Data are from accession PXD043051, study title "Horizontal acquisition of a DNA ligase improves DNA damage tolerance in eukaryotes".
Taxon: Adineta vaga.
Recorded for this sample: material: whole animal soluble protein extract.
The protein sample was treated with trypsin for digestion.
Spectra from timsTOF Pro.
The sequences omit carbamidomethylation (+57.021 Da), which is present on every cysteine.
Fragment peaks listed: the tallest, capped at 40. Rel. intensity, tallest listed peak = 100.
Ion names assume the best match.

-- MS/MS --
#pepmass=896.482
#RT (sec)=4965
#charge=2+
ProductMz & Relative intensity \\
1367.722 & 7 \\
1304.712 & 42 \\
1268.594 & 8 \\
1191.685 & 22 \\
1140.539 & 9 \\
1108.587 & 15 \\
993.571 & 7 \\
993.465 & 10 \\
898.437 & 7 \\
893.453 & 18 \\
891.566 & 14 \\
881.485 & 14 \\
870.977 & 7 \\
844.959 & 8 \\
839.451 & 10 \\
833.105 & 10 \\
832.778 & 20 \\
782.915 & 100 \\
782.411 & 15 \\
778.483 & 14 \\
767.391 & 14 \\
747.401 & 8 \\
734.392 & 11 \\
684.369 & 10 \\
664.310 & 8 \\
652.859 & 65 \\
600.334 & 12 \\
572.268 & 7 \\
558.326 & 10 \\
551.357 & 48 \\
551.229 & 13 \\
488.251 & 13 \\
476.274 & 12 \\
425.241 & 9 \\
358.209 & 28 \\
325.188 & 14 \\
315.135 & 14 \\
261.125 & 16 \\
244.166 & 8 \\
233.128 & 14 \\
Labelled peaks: int(PY-CO) (233.128), int(PY) (261.125), b3 (325.188), int(PVDI) (425.241), y4 (476.274), b4 (488.251), int(PYPVD) (572.268), y11++ (652.859), b6 (684.369), y12++ (734.392), y13++ (782.915), y14++ (839.451), y8 (993.571), y9 (1108.587), y11 (1304.712)
Proposed sequence: NLPYPVDIYQLTIDK
Conf.: 0.99
PTMs: none; Chemical formula: C84H130N18O25; Monoisotopic mass: 1790.9455 Da; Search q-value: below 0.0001
Likely also present: IVEALQFSELLESCR, 2+, precursor 897.46. Ions: y4 (551.229), y5 (664.310), y8 (993.465), y9 (1140.539), y10 (1268.594)